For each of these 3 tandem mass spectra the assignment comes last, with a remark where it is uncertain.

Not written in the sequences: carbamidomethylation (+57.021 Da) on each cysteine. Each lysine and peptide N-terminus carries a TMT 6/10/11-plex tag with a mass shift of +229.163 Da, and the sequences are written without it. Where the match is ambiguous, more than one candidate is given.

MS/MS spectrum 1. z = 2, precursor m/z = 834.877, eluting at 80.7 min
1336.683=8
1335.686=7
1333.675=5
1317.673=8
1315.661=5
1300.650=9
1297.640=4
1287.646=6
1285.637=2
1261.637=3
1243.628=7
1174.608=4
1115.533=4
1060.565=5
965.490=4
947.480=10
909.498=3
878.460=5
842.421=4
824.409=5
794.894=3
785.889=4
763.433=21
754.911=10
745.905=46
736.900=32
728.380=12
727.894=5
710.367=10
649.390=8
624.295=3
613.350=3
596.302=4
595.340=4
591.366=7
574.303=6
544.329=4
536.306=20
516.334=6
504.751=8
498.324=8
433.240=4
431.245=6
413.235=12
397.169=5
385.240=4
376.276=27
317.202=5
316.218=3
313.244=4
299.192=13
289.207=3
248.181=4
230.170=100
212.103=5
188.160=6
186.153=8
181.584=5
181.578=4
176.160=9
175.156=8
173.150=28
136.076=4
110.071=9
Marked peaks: 376.276 is y(1), 536.306 is y(2), 649.390 is y(3), 763.433 is y(4), 878.460 is y(5), 397.169 is b(1), 624.295 is b(3), 947.480 is y(6)-H3PO4, 1060.565 is y(7)-H3PO4, 1174.608 is y(8)-H3PO4, 413.235 is b(2)-H3PO4, 596.302 is a(3), 785.889 is parent-H3PO4++, 230.170 is tag ion
Possible peptides:
* S(+79.97)NIS(+79.97)DNLCK, confident
Calculated monoisotopic mass: 1667.7397 Da; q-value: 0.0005; Protein match: Protein transport protein SEC7, putative (PF3D7_1442900, Q8IL42); Measured neutral mass: 1667.739 Da

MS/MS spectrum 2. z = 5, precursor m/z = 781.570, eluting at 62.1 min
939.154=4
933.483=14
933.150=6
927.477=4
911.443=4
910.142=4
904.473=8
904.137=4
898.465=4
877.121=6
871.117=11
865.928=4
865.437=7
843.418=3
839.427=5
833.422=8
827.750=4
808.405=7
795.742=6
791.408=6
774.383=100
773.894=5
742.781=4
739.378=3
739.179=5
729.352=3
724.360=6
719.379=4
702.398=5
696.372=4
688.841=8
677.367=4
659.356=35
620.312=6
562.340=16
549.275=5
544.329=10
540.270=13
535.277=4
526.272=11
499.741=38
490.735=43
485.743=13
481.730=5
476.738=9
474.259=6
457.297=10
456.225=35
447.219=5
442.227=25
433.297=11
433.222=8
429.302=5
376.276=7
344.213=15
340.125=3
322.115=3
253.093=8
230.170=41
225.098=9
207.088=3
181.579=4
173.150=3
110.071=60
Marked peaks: 376.276 is y(1), 433.297 is y(2), 562.340 is y(3), 677.367 is y(4), 791.408 is y(5), 474.259 is y(6)++, 620.312 is y(8)++, 688.841 is y(9)++, 724.360 is y(10)++, 773.894 is y(11)++, 344.213 is b(1), 457.297 is b(2), 544.329 is b(3), 659.356 is b(4), 774.383 is b(5), 911.443 is b(6), 456.225 is b(6)++, 499.741 is b(7)++, 549.275 is b(8)++, 808.405 is y(12)-H3PO4++, 447.219 is b(6)-H2O++, 490.735 is b(7)-H2O++, 540.270 is b(8)-H2O++, 429.302 is a(2), 207.088 is internal HS-H2O, 225.098 is internal HS, 253.093 is internal DH, 322.115 is internal DHS-H2O, 340.125 is internal DHS, 110.071 is immonium H, 230.170 is tag ion
Possible peptides:
* NISDDHSVLNNNS(+79.97)KNS(+79.97)VAHYERNDEGK, tentative
* NISDDHS(+79.97)VLNNNSKNS(+79.97)VAHYERNDEGK, tentative
* NISDDHS(+79.97)VLNNNS(+79.97)KNSVAHYERNDEGK, doubtful
The fragments leave the site open.
Protein match: Protein transport protein SEC7, putative (PF3D7_1442900, Q8IL42); Measured neutral mass: 3902.814 Da

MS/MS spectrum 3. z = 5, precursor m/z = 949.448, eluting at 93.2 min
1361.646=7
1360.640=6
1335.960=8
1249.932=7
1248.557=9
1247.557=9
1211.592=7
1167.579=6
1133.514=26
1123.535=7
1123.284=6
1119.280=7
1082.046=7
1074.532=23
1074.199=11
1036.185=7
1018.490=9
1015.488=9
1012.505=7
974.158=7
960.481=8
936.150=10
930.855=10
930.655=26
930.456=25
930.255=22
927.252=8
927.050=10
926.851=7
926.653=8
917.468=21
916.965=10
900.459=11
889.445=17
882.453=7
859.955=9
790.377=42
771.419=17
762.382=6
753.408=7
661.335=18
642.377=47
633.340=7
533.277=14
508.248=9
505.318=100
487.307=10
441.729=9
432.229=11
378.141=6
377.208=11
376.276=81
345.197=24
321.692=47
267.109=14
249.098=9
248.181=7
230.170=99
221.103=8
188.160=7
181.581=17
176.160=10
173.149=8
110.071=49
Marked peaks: 376.276 is y(1), 505.318 is y(2), 642.377 is y(3), 321.692 is y(3)++, 771.419 is y(4), 900.459 is y(5), 1015.488 is y(6), 508.248 is y(6)++, 1361.646 is y(29)+++, 345.197 is b(1), 432.229 is b(2), 533.277 is b(3), 661.335 is b(4), 790.377 is b(5), 889.445 is b(6), 1018.490 is b(7), 1133.514 is b(8), 1247.557 is b(9), 1360.640 is b(10), 916.965 is b(12)++, 960.481 is b(13)++, 974.158 is b(20)+++, 487.307 is y(2)-H2O, 753.408 is y(4)-H2O, 377.208 is y(4)-H2O++, 882.453 is y(5)-H2O, 441.729 is y(5)-H2O++, 633.340 is a(4), 762.382 is a(5), 249.098 is internal EH-H2O, 267.109 is internal EH, 110.071 is immonium H, 230.170 is tag ion, 917.468 is b(12)++ iso1, 1248.557 is b(9) iso1
Possible peptides:
* DSTQEVEDNIKDSIEGNKDDNANIS(+79.97)NDDEEHEK, leaning
* DSTQEVEDNIKDS(+79.97)IEGNKDDNANISNDDEEHEK, doubtful
The fragments leave the site open.
Protein match: Protein transport protein SEC7, putative (PF3D7_1442900, Q8IL42); Measured neutral mass: 4742.204 Da

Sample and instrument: Taxon: Plasmodium falciparum 3D7. The sample: strain: 3D7 DiCre PP7-HA:loxP; material: schizonts (saponin-lysed parasite pellet); medium: RPMI 1640 with Albumax II in human erythrocytes; extract: SMOAC phosphopeptide enrichment, basic reversed-phase fractionation; tmt channels: vehicle (DMSO) vs rapamycin-induced PP7 disruption, 5 each; fraction: fraction 4. The peptides result from digestion with trypsin. MS/MS on Orbitrap Eclipse, fragmentation by HCD.